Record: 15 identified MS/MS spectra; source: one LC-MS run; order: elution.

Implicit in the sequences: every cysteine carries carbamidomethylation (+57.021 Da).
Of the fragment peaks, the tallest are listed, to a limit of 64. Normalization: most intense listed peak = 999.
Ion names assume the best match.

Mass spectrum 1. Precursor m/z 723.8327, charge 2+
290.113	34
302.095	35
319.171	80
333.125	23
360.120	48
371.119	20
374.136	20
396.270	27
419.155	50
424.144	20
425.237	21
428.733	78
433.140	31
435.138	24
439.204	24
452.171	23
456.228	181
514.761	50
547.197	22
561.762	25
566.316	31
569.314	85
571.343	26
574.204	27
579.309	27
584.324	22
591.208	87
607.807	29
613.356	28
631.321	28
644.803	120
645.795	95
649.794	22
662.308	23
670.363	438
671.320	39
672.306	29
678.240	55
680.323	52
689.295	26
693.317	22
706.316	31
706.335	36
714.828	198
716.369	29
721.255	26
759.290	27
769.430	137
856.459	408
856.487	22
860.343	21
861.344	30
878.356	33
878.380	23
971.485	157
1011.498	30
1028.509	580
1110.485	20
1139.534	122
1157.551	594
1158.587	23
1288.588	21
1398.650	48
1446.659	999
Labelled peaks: {"319.171": "y3", "456.228": "y4", "569.314": "y5", "670.363": "y6", "769.430": "y7", "856.459": "y8", "428.733": "y8^2+", "971.485": "y9", "1028.509": "y10", "514.761": "y10^2+", "1157.551": "y11", "1288.588": "y12", "644.803": "y12^2+", "680.323": "y13^2+", "290.113": "b3", "419.155": "b4", "591.208": "b6", "678.240": "b7", "878.356": "b9", "439.204": "y4-NH3", "1011.498": "y10-NH3", "1139.534": "y11-H2O", "671.320": "y13-H2O^2+", "759.290": "b8-H2O", "860.343": "b9-H2O", "1110.485": "b11-H2O", "714.828": "parent-H2O^2+", "1446.659": "parent", "302.095": "int. EGD", "433.140": "int. MEGD"}
Best match: SAMEGDSVTLHSGR
Confidence: 99%
Share of listed intensity explained: 83% | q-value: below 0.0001

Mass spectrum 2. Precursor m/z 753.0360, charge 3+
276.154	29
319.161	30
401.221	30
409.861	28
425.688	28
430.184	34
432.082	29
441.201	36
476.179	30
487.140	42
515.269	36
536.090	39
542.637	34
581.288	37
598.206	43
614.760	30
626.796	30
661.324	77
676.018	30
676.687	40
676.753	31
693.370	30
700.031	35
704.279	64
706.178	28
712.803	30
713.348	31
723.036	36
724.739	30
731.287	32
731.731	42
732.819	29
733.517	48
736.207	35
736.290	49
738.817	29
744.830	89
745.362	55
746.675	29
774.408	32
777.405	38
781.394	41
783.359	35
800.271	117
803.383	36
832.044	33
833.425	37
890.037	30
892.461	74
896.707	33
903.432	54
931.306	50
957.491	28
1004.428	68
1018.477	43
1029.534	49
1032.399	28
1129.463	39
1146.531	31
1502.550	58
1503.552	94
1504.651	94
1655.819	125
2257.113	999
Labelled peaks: {"276.154": "y2", "833.425": "y8", "1029.534": "y10", "515.269": "y10^2+", "1655.819": "y16", "892.461": "y17^2+", "676.018": "y19^3+", "2257.113": "parent"}
Best match: CAIEKPGSCPKPVGAGLCVEK
Confidence: 90%
Share of listed intensity explained: 37% | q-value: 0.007

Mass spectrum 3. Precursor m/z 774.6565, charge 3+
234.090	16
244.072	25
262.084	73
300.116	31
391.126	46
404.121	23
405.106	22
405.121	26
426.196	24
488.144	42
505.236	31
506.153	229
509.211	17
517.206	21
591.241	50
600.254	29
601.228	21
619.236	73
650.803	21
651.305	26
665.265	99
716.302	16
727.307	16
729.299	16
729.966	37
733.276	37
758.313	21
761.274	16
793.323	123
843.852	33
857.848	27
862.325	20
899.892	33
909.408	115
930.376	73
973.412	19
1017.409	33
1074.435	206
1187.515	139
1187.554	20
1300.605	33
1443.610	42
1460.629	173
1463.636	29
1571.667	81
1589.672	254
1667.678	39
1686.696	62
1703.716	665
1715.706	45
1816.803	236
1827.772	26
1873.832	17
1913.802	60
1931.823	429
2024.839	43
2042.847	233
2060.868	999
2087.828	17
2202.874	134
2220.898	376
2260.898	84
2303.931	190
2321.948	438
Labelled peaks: {"505.236": "y5", "665.265": "y6", "793.323": "y7", "930.376": "y8", "1017.409": "y9", "509.211": "y9^2+", "1074.435": "y10", "1187.515": "y11", "1300.605": "y12", "650.803": "y12^2+", "1460.629": "y13", "1589.672": "y14", "1703.716": "y15", "1816.803": "y16", "1931.823": "y17", "2060.868": "y18", "2220.898": "y19", "262.084": "b2", "391.126": "b3", "506.153": "b4", "619.236": "b5", "733.276": "b6", "862.325": "b7", "1443.610": "y13-NH3", "1571.667": "y14-H2O", "1686.696": "y15-NH3", "843.852": "y15-NH3^2+", "899.892": "y16-H2O^2+", "1913.802": "y17-H2O", "2042.847": "y18-H2O", "2202.874": "y19-H2O", "244.072": "b2-H2O", "488.144": "b4-H2O", "601.228": "b5-H2O", "234.090": "a2", "591.241": "a5", "2321.948": "parent", "404.121": "int. NEC", "405.106": "int. CED", "517.206": "int. INEC", "651.305": "y12^2+ 13C"}
Best match: TCEDINECLLGSHQCSGGER
Confidence: 99%
Share of listed intensity explained: 86% | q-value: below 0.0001

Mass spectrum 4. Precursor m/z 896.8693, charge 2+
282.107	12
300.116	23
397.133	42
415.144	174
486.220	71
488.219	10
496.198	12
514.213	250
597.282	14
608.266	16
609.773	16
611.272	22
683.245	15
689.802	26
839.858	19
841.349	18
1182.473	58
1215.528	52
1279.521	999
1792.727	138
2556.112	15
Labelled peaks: {"597.282": "y4", "841.349": "y6", "1182.473": "y9", "1279.521": "y10", "689.802": "y11^2+", "300.116": "b3", "415.144": "b4", "514.213": "b5", "611.272": "b6", "1215.528": "y10-CH4SO", "282.107": "b3-H2O", "397.133": "b4-H2O", "496.198": "b5-H2O", "486.220": "a5", "1792.727": "parent"}
Best match: DPSDVPPEDEDFM(+15.99)QR
Confidence: 90%
Share of listed intensity explained: 95% | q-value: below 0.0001

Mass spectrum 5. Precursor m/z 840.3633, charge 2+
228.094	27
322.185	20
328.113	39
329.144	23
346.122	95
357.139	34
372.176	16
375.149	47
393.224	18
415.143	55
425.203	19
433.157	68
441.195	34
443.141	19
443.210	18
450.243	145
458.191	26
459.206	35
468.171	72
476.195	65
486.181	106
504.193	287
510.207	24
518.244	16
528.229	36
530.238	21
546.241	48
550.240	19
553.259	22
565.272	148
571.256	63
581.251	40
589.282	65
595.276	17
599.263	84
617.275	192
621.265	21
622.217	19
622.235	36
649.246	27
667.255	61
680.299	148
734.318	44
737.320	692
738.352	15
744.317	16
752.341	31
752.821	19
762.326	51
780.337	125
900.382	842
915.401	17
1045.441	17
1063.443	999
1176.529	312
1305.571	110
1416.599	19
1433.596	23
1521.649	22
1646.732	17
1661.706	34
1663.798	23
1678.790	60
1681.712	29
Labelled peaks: {"322.185": "y2", "393.224": "y3", "450.243": "y4", "565.272": "y5", "680.299": "y6", "737.320": "y7", "900.382": "y8", "1063.443": "y9", "1176.529": "y10", "1305.571": "y11", "1521.649": "y13", "375.149": "b4", "504.193": "b5", "617.275": "b6", "780.337": "b7", "1045.441": "y9-H2O", "1416.599": "y12-H2O", "752.821": "y13-NH3^2+", "228.094": "b3-H2O", "357.139": "b4-H2O", "486.181": "b5-H2O", "599.263": "b6-H2O", "762.326": "b7-H2O", "476.195": "a5", "589.282": "a6", "752.341": "a7", "328.113": "int. SEE-H2O", "346.122": "int. SEE", "372.176": "int. EEI", "433.157": "int. SSEE", "459.206": "int. SEEI"}
Best match: ASSEEIYYGDDGAFR
Confidence: 99%
Share of listed intensity explained: 83% | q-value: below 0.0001

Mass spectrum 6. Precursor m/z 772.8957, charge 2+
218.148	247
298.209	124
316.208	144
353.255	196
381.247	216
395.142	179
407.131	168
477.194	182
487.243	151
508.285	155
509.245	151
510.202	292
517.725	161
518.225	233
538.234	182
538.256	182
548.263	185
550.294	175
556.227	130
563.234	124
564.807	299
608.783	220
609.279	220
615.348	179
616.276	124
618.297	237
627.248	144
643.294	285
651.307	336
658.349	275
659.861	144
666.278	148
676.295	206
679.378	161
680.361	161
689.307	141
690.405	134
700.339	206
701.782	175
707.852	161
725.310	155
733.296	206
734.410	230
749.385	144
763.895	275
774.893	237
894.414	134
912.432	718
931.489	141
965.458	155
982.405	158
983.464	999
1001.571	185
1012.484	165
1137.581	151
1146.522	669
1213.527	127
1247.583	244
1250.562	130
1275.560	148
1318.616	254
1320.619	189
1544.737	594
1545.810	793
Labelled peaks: {"218.148": "y2", "912.432": "y8", "983.464": "y9", "1146.522": "y10", "1247.583": "y11", "1318.616": "y12", "298.209": "b3", "894.414": "y8-H2O", "965.458": "y9-H2O", "651.307": "y12-NH3^2+", "707.852": "y13-NH3^2+", "381.247": "b4-H2O", "615.348": "b6-H2O", "763.895": "parent-H2O^2+"}
Best match: ILATYADTFETTAK
Confidence: 90%
Share of listed intensity explained: 32% | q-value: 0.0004

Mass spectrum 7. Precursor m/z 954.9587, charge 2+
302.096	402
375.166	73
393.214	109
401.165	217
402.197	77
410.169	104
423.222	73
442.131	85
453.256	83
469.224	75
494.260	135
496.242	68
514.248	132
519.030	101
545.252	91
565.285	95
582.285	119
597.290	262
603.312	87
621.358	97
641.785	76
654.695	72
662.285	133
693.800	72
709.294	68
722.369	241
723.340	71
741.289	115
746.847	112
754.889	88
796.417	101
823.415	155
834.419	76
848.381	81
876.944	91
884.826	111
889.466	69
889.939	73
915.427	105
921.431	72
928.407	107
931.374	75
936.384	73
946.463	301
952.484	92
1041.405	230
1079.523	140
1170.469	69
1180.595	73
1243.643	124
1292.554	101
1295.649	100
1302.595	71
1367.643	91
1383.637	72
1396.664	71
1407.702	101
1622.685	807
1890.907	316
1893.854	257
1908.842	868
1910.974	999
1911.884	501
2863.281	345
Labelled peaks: {"423.222": "y3", "494.260": "y4", "722.369": "y6", "823.415": "y7", "1079.523": "y9", "1180.595": "y10", "754.889": "y13^2+", "302.096": "b3", "401.165": "b4", "514.248": "b5", "582.285": "y10-NH3^2+", "496.242": "b5-H2O", "597.290": "b6-H2O"}
Best match: DGEVLTNTQQTDLAFEK
Confidence: 99%
Share of listed intensity explained: 20% | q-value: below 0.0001

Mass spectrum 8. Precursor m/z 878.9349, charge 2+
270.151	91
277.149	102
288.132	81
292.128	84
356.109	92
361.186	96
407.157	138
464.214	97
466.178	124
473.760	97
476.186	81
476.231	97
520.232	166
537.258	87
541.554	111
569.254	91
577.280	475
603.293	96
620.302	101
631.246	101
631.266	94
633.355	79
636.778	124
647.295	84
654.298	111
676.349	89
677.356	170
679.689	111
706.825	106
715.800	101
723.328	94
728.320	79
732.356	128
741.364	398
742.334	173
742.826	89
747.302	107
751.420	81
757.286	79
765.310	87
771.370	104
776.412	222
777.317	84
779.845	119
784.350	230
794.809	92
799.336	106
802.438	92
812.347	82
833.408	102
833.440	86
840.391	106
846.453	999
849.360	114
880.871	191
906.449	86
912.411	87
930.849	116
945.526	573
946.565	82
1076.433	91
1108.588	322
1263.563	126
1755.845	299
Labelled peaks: {"476.231": "y4", "577.280": "y5", "676.349": "y6", "846.453": "y8", "945.526": "y9", "1108.588": "y10", "277.149": "b2", "520.232": "b4", "812.347": "b6", "732.356": "y13-NH3^2+", "631.266": "b5-H2O", "784.350": "a6", "407.157": "int. YQD"}
Best match: LYQDEYVAVVTAEEK
Confidence: 99%
Share of listed intensity explained: 38% | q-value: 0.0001

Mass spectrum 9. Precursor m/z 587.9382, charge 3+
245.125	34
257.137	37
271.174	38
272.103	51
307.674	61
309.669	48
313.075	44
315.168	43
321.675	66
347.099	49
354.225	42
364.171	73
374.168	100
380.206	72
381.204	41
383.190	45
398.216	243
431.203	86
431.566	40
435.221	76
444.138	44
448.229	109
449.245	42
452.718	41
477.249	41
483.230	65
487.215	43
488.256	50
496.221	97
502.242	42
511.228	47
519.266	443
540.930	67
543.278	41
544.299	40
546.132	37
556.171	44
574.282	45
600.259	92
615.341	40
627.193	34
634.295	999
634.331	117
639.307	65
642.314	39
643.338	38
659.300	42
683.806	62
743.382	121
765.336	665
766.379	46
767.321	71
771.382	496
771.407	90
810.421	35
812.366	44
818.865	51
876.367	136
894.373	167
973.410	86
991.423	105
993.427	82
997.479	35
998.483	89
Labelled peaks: {"448.229": "y3", "519.266": "y4", "634.295": "y5", "765.336": "y6", "894.373": "y7", "991.423": "y8", "496.221": "y8^2+", "398.216": "b3", "321.675": "b5^2+", "771.382": "b6", "997.479": "b8", "271.174": "y2-NH3", "431.203": "y3-NH3", "502.242": "y4-NH3", "374.168": "y6-H2O^2+", "876.367": "y7-H2O", "973.410": "y8-H2O", "487.215": "y8-H2O^2+", "380.206": "b3-H2O", "743.382": "a6", "245.125": "int. PF", "347.099": "int. DAC", "511.228": "int. HPFE"}
Best match: LFHPFEPEMDACIR
Confidence: 99%
Share of listed intensity explained: 66% | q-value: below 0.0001

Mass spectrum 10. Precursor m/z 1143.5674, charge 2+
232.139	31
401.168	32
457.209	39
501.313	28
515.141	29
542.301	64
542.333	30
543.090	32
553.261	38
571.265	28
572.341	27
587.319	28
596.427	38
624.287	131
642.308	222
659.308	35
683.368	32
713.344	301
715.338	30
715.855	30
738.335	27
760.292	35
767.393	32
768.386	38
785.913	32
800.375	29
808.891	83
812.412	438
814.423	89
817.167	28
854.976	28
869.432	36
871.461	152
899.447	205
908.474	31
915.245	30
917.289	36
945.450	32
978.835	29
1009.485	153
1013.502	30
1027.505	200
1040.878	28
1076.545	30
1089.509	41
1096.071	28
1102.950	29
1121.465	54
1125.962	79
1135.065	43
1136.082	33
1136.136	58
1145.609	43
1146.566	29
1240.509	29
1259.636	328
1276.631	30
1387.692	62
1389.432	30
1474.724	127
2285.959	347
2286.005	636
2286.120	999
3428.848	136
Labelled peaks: {"232.139": "y2", "501.313": "y5", "871.461": "y9", "1259.636": "y13", "1387.692": "y14", "1474.724": "y15", "401.168": "b4", "571.265": "b6", "642.308": "b7", "713.344": "b8", "812.412": "b9", "899.447": "b10", "1027.505": "b11", "553.261": "b6-H2O", "1009.485": "b11-H2O", "1135.065": "parent-NH3^2+", "2286.120": "parent"}
Best match: EAEAAVAAVSQPSGFPDSAAVVGR
Confidence: 90%
Share of listed intensity explained: 54% | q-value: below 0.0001

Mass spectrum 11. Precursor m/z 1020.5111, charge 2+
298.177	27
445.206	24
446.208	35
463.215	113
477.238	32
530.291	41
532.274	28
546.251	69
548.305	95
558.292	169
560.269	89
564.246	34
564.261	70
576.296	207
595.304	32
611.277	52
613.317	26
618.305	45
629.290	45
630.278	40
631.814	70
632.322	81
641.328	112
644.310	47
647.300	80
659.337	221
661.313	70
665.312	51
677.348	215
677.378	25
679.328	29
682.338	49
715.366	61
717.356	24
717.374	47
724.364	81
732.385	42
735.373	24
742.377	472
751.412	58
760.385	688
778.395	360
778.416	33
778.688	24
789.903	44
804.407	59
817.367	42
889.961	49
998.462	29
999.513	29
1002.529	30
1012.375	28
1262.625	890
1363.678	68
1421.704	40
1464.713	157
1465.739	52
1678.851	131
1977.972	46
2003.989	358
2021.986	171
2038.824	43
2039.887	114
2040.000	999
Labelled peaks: {"618.305": "y6", "717.374": "y7", "804.407": "y8", "1262.625": "y12", "631.814": "y12^2+", "1363.678": "y13", "682.338": "y13^2+", "1464.713": "y14", "1678.851": "y16", "463.215": "b4", "576.296": "b5", "677.348": "b6", "778.395": "b7", "445.206": "b4-H2O", "558.292": "b5-H2O", "659.337": "b6-H2O", "760.385": "b7-H2O", "548.305": "a5", "2040.000": "parent", "546.251": "int. PPTYS", "632.322": "y12^2+ 13C"}
Best match: FDVTLTTPPTYSVGDEGLK
Confidence: 90%
Share of listed intensity explained: 62% | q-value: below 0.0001

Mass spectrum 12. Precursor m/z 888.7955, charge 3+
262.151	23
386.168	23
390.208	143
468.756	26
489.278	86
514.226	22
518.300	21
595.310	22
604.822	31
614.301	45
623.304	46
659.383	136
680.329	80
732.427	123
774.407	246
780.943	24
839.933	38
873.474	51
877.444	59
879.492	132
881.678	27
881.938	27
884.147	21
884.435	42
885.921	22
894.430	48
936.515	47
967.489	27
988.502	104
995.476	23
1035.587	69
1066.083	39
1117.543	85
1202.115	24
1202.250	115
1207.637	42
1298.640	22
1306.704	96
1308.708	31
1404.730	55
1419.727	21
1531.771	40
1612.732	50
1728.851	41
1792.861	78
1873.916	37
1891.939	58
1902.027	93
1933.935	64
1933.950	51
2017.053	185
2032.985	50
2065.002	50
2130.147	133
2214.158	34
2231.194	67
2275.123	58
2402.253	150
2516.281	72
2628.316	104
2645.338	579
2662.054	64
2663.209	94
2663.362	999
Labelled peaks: {"390.208": "y3", "489.278": "y4", "659.383": "y6", "1728.851": "y16", "732.427": "b6", "879.492": "b7", "936.515": "b8", "468.756": "b8^2+", "1035.587": "b9", "518.300": "b9^2+", "1207.637": "b11", "1306.704": "b12", "1792.861": "b16", "1891.939": "b17", "2275.123": "b21", "614.301": "y11-NH3^2+", "1612.732": "y15-NH3", "884.435": "y17-H2O^2+", "595.310": "b11-H2O^2+", "1531.771": "b14-NH3", "1873.916": "b17-H2O", "386.168": "int. GDVN"}
Best match: KLDLYVFGVGDVNQEDVNGLVSQR
Confidence: 90%
Share of listed intensity explained: 26% | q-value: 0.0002

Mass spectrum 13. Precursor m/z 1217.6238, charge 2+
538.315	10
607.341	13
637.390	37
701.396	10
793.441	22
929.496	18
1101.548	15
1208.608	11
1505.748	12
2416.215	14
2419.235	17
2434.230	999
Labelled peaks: {"607.341": "y5", "793.441": "y7", "1505.748": "y14", "538.315": "b5", "637.390": "b6", "929.496": "b8", "1101.548": "b10", "1208.608": "parent-H2O^2+", "2434.230": "parent"}
Best match: LPDVLVYEGDPENSISVAELFK
Confidence: 90%
Share of listed intensity explained: 97% | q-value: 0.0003

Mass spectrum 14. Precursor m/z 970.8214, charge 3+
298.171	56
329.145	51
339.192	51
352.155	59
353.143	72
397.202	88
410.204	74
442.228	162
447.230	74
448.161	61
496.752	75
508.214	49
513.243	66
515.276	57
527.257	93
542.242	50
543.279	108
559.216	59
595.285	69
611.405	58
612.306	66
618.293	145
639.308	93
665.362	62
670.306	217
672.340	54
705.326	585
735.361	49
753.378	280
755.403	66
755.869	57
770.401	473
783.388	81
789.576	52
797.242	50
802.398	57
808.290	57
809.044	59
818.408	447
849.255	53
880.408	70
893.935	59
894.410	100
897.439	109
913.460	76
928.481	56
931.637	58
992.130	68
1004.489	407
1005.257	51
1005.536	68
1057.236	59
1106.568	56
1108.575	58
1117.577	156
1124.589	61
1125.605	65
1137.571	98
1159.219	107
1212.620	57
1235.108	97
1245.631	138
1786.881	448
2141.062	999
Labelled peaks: {"447.230": "y3", "618.293": "y5", "705.326": "y6", "818.408": "y7", "1004.489": "y8", "1117.577": "y9", "1245.631": "y10", "1786.881": "y15", "893.935": "y15^2+", "2141.062": "y19", "1235.108": "y22^2+", "329.145": "b3", "442.228": "b4", "543.279": "b5", "770.401": "b7", "1124.589": "b11", "639.308": "b6-H2O", "753.378": "b7-NH3", "1106.568": "b11-H2O", "515.276": "a5", "542.242": "int. PDTLD", "670.306": "int. PDTLDQ"}
Best match: DNVLTNLPASVPDTLDQLWLSGNNWK
Confidence: 90%
Share of listed intensity explained: 65% | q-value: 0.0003

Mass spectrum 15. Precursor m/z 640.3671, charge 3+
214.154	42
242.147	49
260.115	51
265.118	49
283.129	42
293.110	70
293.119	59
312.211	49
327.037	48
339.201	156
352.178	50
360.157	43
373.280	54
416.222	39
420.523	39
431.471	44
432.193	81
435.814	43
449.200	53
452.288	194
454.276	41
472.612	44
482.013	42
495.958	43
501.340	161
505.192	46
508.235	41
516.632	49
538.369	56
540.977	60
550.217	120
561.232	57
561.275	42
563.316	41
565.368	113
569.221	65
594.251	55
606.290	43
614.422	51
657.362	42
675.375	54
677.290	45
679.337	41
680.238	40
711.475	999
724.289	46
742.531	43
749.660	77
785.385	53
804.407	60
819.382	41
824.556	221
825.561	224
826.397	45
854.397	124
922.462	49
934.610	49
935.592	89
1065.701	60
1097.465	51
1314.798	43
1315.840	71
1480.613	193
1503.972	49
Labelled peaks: {"373.280": "y3", "501.340": "y4", "614.422": "y5", "711.475": "y6", "824.556": "y7", "1065.701": "y9", "293.110": "b2", "854.397": "b7", "935.592": "y8-NH3", "594.251": "b5-H2O", "265.118": "a2", "826.397": "a7", "339.201": "int. QIP", "449.200": "int. EFAT", "452.288": "int. LQIP", "565.368": "int. PIQLL", "825.561": "y7 13C"}
Best match: YEFATEILQIPIQLLK
Confidence: 90%
Share of listed intensity explained: 52% | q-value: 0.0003

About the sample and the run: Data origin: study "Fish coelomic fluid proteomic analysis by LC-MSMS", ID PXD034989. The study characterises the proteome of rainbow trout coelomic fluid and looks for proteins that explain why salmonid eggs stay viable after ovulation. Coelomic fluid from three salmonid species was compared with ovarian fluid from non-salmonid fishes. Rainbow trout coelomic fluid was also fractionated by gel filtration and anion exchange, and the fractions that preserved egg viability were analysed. The proteins had been digested by trypsin. Data were collected on timsTOF Pro.